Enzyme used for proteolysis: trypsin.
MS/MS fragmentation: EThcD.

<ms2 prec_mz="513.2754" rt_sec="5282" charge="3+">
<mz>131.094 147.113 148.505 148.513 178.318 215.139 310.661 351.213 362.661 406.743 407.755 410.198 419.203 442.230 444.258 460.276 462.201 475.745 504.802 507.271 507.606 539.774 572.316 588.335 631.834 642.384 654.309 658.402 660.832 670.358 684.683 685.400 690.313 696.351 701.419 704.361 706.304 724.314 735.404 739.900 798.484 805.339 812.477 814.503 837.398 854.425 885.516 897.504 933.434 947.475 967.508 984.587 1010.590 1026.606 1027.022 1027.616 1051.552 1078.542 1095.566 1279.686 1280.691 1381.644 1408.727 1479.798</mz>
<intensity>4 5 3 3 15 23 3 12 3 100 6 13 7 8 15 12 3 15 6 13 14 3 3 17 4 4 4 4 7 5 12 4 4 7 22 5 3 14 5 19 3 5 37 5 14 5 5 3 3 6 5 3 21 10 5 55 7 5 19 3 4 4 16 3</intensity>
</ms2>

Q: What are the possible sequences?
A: TPPEDPSIIQAIEK
Confidence: near certain

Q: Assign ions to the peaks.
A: z1+ (131.094) | y1+ (147.113) | y6++ (351.213) | y7++ (407.755) | c4+ (442.230) | z4+ (444.258) | y4+ (460.276) | p-H2O+++ (507.271) | p-H2O+++ isotope (507.606) | z5+ (572.316) | y5+ (588.335) | c6+ (654.309) | y12++ (670.358) | z6+ (685.400) | y6+ (701.419) | b7-H2O+ (706.304) | b7+ (724.314) | z7+ (798.484) | y7+ (814.503) | b8+ (837.398) | c8+ (854.425) | z8+ (885.516) | c9+ (967.508) | b10+ (1078.542) | c10+ (1095.566) | c12+ (1279.686) | c12+ isotope (1280.691) | c13+ (1408.727)

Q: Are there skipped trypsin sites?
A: None present.

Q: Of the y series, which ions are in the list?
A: y1, y4, y5, y6, y7 and y12.